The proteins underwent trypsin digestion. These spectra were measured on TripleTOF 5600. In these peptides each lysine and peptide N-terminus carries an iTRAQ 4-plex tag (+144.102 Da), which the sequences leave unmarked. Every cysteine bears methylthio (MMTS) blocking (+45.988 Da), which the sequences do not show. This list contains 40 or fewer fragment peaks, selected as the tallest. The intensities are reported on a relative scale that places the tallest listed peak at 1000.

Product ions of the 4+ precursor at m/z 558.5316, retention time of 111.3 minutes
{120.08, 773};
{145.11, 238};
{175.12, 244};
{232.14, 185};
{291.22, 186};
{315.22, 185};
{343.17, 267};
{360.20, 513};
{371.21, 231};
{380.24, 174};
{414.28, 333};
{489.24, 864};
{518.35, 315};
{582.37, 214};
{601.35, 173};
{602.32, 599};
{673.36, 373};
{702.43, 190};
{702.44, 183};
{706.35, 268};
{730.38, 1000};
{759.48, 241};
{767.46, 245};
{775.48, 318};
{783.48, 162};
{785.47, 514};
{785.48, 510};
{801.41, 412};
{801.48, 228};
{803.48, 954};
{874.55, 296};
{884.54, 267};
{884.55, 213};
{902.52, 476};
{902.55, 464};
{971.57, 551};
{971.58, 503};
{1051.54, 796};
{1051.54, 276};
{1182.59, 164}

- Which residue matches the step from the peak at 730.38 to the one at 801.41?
  The peaks are 71.03 apart, matching alanine (A) with residue mass 71.04.

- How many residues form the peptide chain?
  The peptide is 18 residues long.

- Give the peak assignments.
  y1 (175.12), y2 (232.14), y3 (360.20), y4 (489.24), y5 (602.32), y6 (673.36), y7 (730.38), y8 (801.41), b2 (518.35), b4 (702.44), b5 (803.48), b6 (902.55), b7 (1051.54), b8 (1182.59), y3-NH3 (343.17), b5-H2O (785.47), b6-H2O (884.55), a5 (775.48), imm. F (120.08), tag ion (145.11)

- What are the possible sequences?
  1. KTPSTVCMFTAGALEQGR | 99%

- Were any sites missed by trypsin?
  Cleavage was missed after K1, for a total of 1.

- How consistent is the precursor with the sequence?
  A theoretical m/z of 558.5361 puts the error at -8.0 ppm.